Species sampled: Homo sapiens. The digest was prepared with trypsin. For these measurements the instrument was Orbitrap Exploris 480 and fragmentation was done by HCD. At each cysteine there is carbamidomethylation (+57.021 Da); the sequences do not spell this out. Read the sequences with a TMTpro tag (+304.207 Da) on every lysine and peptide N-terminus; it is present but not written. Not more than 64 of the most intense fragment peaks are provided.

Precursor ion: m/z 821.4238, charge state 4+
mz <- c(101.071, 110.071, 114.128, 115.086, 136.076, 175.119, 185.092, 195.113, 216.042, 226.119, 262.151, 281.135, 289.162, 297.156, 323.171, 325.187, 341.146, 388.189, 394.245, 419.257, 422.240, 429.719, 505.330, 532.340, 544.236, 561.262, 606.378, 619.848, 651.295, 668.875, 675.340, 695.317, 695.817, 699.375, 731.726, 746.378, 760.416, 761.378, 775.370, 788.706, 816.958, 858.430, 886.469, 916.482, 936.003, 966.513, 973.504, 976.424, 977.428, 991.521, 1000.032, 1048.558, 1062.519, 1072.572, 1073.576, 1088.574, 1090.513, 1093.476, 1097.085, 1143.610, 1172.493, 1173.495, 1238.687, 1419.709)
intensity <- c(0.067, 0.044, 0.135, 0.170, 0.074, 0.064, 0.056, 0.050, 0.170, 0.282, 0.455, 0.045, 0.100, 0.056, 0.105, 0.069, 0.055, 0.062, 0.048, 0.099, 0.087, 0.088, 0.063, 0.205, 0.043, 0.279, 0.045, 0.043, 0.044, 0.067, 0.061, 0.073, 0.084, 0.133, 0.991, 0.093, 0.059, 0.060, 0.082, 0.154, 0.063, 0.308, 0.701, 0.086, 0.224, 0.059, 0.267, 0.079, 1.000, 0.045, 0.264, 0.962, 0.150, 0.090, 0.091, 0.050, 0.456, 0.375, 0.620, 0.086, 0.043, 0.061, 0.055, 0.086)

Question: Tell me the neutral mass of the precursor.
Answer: Mass (neutral) 3281.666 Da, computed as (m/z − 1.00728) × 4.

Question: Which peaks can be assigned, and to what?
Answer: 101.071 immonium Q, 136.076 immonium Y, 175.119 y1, 185.092 internal-PS, 195.113 internal-PP, 216.042 immonium Y(ph), 226.119 internal-PQ, 262.151 y2, 281.135 y5^2, 323.171 internal-PPQ, 325.187 internal-PQV, 419.257 b1, 422.240 internal-PPQV, 429.719 y8^2, 532.340 b2, 544.236 y5-NH3, 561.262 y5, 699.375 y19^3, 731.726 y20^3, 761.378 y7, 775.370 b3, 858.430 y8, 886.469 y16^2, 936.003 y17^2, 977.428 b5, 991.521 y18-NH3^2, 1000.032 y18^2, 1048.558 y19^2, 1062.519 a6, 1088.574 y20-NH3^2, 1090.513 b6, 1097.085 y20^2, 1419.709 y13

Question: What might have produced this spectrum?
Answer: NIY(+79.97)SDIPPQVPVRPISYTPSIPSDSR (confidence 99%)

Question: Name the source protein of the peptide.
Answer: Protocadherin Fat 1 (FAT1, Q14517), residues 4240 to 4265.

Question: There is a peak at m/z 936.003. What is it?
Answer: The signal at m/z 936.003 corresponds to y17^2, namely the last 17 residues (VPVRPISYTPSIPSDSR), charge 2+.